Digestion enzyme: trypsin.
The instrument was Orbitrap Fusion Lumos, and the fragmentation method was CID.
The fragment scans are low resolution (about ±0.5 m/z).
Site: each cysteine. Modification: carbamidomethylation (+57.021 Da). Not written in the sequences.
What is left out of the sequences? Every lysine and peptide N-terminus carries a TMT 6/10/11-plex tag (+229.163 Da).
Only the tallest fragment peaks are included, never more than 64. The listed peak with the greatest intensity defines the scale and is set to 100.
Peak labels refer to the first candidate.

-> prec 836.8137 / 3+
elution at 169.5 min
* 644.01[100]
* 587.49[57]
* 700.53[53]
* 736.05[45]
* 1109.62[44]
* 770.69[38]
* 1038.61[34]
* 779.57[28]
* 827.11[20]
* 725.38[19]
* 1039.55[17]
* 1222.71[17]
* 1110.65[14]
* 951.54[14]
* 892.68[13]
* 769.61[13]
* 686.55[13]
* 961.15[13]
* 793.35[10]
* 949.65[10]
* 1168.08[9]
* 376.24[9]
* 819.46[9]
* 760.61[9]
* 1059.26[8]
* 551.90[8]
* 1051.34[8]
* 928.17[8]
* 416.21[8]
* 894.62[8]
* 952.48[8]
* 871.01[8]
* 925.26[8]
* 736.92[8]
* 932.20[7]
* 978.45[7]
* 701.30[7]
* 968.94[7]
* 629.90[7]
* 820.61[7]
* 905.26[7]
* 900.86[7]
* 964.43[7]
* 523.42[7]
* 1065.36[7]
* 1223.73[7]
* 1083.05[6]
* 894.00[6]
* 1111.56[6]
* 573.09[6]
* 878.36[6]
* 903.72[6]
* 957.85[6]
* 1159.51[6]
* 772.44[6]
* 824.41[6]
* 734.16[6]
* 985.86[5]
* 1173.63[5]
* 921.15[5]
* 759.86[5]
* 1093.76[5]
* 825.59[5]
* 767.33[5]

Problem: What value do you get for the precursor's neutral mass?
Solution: 2507.419 Da = 3 × (m/z − 1.00728).

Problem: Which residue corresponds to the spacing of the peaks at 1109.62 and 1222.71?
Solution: The match is leucine or isoleucine (L/I): gap 113.09, residue mass 113.08.

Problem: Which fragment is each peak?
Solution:
- y_5, 725.38
- y_7 +LI, 951.54
- y_8 +S, 1038.61
- y_9 +A, 1109.62
- y_10 +I, 1222.71
- b_3(2+) +DKE, 416.21
- b_5(2+) +LT, 523.42
- b_6(2+) +G, 551.90
- b_7 +A, 1173.63
- b_7(2+), 587.49
- b_8(2+) +L, 644.01
- b_9(2+) +I, 700.53
- b_10(2+) +A, 736.05
- b_11(2+) +S, 779.57
- b_13(2+) +LI, 892.68
- b_14(2+) +N, 949.65
- b_17(2+) +CYI, 1168.08
- b_11-18(2+), 770.69
- b_12-18(2+), 827.11
- y_7 iso1, 952.48
- y_8 iso1, 1039.55
- y_9 iso1, 1110.65
- y_10 iso1, 1223.73

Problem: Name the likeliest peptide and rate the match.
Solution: DKELTGALIASLINCYIR, probability 99%

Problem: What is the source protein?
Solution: Nuclear pore complex protein Nup155 (NUP155, O75694), residues 830 to 847.

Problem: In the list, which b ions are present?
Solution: b3, b5, b6, b7, b8, b9, b10, b11, b13, b14 and b17.